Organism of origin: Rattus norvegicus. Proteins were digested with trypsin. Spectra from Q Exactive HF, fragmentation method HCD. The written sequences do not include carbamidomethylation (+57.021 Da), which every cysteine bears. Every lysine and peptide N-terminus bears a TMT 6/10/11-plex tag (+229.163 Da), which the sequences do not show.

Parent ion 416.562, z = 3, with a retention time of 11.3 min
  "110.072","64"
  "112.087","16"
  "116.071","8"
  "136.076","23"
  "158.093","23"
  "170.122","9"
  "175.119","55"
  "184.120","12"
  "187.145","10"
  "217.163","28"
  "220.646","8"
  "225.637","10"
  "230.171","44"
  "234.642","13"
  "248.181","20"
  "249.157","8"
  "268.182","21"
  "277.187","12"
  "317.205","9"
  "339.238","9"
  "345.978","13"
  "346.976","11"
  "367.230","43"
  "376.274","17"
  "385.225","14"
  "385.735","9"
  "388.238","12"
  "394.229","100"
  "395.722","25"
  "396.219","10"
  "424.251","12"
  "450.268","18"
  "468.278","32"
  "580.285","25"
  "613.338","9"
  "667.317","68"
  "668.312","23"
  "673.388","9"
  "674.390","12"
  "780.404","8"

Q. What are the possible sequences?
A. HTLSYNQR
P(correct): 0.99

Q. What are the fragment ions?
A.
ion	m/z
immonium H	110.072
immonium R-NH3	112.087
immonium Y	136.076
y1-NH3	158.093
y1	175.119
b1^2+	184.120
b2-H2O^2+	225.637
tag ion	230.171
b2^2+	234.642
a1	339.238
b1	367.230
b2-H2O	450.268
b2	468.278
y4	580.285
y5	667.317
y6	780.404

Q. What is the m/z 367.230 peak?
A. m/z 367.230 is assigned as b1, that is, the first residue (H), charge 1+.